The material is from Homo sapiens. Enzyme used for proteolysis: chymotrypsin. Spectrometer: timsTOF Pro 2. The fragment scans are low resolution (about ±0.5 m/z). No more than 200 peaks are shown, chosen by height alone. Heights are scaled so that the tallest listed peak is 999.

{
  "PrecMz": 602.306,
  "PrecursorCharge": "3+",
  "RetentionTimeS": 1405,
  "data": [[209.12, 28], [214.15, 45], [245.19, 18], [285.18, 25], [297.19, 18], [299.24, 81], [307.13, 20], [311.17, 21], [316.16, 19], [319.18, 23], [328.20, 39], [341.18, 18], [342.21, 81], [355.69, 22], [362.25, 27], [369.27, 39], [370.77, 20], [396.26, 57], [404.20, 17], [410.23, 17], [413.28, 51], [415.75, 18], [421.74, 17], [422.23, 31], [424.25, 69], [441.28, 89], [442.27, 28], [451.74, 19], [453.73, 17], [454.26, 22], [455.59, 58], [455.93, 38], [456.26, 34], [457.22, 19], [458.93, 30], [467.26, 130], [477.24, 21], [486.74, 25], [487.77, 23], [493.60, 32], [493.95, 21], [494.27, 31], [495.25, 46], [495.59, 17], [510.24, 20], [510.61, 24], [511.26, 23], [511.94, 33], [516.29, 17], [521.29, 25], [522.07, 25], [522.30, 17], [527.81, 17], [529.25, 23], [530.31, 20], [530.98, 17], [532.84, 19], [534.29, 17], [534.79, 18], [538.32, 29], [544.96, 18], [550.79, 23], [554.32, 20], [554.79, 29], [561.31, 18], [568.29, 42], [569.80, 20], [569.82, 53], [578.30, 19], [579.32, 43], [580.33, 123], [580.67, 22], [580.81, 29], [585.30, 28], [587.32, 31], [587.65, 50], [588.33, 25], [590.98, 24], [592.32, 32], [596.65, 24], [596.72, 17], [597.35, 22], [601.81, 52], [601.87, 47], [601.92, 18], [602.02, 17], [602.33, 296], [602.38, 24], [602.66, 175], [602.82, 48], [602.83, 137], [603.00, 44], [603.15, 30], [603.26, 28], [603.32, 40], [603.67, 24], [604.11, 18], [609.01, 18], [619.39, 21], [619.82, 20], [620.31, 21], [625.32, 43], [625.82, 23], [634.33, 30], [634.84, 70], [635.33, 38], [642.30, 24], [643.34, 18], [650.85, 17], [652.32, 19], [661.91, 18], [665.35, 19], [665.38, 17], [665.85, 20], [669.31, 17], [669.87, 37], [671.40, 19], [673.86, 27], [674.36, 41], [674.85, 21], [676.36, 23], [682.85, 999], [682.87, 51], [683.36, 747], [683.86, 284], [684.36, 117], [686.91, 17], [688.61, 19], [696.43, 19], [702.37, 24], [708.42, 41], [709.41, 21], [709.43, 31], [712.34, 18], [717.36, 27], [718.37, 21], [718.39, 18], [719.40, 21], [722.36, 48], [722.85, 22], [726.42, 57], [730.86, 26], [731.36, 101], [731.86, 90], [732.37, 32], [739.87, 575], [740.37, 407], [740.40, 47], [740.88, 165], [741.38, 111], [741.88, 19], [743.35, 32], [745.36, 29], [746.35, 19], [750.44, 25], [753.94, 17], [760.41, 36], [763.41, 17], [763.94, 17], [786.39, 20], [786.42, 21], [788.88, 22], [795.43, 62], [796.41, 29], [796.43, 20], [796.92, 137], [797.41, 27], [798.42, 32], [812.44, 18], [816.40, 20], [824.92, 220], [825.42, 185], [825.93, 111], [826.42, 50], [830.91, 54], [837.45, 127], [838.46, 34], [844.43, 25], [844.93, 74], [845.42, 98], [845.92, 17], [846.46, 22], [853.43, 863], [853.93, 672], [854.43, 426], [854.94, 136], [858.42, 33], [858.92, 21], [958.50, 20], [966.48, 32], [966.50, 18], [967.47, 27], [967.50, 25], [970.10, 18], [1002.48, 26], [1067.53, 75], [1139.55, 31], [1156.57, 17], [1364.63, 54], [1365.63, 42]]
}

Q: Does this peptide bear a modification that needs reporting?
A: Modifications to report: none.

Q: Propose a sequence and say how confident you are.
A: VGGLNPEATEEKIREY (near certain)

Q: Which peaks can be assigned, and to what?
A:
214.15,b3+
299.24,a4+
311.17,y2+
441.28,b5+
442.27,b5+ isotope
467.26,y3+
538.32,b6+
580.33,y4+
682.85,y11++
708.42,y5+
709.41,y5+ isotope
739.87,y12++
824.92,y14++
837.45,y6+
838.46,y6+ isotope
853.43,y15++
966.48,y7+
1067.53,y8+
1364.63,y11+
1365.63,y11+ isotope

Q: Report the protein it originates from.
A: Isoform 2 of Heterogeneous nuclear ribonucleoprotein A/B (HNRNPAB, Q99729-2), residues 158 to 173; it is shared, with other genes numbering 1.